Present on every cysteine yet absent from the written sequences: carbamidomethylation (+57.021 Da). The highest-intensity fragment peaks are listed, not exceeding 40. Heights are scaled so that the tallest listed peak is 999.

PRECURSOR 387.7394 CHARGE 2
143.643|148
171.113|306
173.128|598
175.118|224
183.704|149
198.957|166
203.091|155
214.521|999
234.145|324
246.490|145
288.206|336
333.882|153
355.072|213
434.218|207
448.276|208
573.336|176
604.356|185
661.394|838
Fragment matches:
y2	234.145
y4	448.276
y7	661.394
b2	171.113
Rank 1: LGGVTLSK
Posterior probability: 99%
Modified residues: none
Elemental formula: C34H63N9O11
Precursor mass error: -0.6 ppm
Intensity explained: 30%
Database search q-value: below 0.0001
Order not shown by the fragments: G3-V4, T5-L6, S7-K8

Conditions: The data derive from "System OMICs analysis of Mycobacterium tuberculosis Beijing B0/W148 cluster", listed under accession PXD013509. The sample under study is from Mycobacterium tuberculosis. Sample details: material: cells; medium: Middlebrook 7H9 with OADC; extract: whole-cell lysate, in-gel trypsin digest. Digestion protease: trypsin. Source instrument: Q Exactive.